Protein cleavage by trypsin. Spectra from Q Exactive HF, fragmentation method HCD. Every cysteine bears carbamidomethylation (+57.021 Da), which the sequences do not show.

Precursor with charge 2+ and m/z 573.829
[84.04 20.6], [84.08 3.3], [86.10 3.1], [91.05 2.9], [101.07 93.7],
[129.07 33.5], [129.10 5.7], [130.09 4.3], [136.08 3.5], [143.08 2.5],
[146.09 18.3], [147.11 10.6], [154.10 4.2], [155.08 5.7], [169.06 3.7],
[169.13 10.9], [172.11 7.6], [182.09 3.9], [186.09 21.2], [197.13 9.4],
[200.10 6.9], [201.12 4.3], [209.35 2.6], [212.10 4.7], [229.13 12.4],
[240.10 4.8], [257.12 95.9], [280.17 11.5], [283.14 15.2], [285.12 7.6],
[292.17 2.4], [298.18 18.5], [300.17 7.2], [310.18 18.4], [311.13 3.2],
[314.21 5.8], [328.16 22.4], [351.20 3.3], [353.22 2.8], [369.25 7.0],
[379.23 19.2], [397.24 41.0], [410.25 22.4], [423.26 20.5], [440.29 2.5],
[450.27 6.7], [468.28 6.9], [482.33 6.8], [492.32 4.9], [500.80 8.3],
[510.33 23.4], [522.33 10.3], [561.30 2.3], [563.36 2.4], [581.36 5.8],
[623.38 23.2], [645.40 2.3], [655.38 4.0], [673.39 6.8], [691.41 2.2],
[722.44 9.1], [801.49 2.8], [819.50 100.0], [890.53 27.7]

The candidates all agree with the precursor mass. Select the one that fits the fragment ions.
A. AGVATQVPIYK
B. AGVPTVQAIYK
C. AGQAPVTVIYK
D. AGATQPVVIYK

Candidate C. The counts of b and y ions that match are 4 for A, 4 for B, 12 for C and 6 for D.

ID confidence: very high
What each peak is: 819.50 is y7 | 257.12 is b3 | 101.07 is a2 | 397.24 is int. PVTV | 129.07 is b2 | 890.53 is y8 | 510.33 is int. PVTVI | 623.38 is y5 | 410.25 is y7++ | 328.16 is b4 | 186.09 is int. GQ | 84.04 is immonium Q-NH3 | 423.26 is y3 | 298.18 is int. PVT | 310.18 is y2 | 229.13 is a3 | 280.17 is int. PVT-H2O | 169.13 is int. PV-CO | 147.11 is y1 | 522.33 is y4 | 197.13 is int. PV | 722.44 is y6 | 500.80 is y9-H2O++ | 172.11 is int. QA-CO | 300.17 is a4 | 200.10 is int. QA | 673.39 is int. PVTVIY | 314.21 is int. TVI | 129.10 is y1-H2O | 240.10 is b3-NH3 | 201.12 is int. VT | 130.09 is y1-NH3 | 136.08 is immonium Y | 84.08 is immonium K-NH3 | 311.13 is b4-NH3 | 86.10 is immonium L/I | 801.49 is y7-H2O | 292.17 is y2-H2O